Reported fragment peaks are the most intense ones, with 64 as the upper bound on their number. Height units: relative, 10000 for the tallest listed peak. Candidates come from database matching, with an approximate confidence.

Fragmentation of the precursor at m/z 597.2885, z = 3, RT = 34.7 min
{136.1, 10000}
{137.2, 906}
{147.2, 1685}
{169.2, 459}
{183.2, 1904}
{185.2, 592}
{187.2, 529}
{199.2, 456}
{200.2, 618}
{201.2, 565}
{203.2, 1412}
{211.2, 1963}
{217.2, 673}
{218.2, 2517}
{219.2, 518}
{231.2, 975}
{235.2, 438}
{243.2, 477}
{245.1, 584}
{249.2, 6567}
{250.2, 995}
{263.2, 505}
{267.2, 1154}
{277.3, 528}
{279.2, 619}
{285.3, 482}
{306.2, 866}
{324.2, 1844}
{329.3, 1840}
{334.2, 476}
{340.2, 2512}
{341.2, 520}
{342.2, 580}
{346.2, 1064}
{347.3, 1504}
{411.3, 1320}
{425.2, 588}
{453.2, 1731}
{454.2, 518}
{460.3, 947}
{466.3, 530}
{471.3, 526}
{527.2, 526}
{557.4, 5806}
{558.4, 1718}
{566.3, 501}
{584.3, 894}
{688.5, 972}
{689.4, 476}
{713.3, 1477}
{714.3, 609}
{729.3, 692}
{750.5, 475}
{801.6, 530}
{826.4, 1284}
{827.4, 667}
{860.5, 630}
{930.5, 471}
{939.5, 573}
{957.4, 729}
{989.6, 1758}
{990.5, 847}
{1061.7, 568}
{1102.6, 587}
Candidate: YIGEHEMEIMPLEAK
Certainty: confident, 99%
Mods: none; Calculated monoisotopic mass: 1788.8426 Da; Precursor mass error: +0.6 ppm; Explained intensity: 57%; Bonds covered: 11 of 14; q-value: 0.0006; Organism: Apis mellifera; Observed mass: 1788.844 Da; Order not fixed by the main ion series: Y1-I2, E4-E6
Marked peaks: [(136.1, "Y immonium"), (147.2, "y1"), (200.2, "y2-H2O"), (218.2, "y2"), (249.2, "a2"), (277.3, "b2"), (279.2, "y5^2"), (306.2, "a3"), (329.3, "y3-H2O"), (334.2, "b3"), (347.3, "y3"), (460.3, "y4"), (557.4, "y5"), (558.4, "y5+i"), (688.5, "y6"), (689.4, "y6+i"), (713.3, "b12-H2O^2"), (729.3, "b6"), (801.6, "y7"), (860.5, "b7"), (930.5, "y8"), (989.6, "b8"), (990.5, "b8+i"), (1061.7, "y9"), (1102.6, "b9")]

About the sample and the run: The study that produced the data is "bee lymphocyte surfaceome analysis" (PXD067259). The sample is from Apis mellifera. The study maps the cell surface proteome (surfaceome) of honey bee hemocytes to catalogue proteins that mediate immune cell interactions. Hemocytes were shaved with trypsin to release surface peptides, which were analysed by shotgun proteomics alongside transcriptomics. Conditions of this sample: material: hemocytes; extract: cell-surface tryptic shaving peptides. The proteins were cleaved with trypsin. For these measurements the instrument was Orbitrap Exploris 240 and fragmentation was done by HCD. Fragment m/z values are accurate only to about 0.5.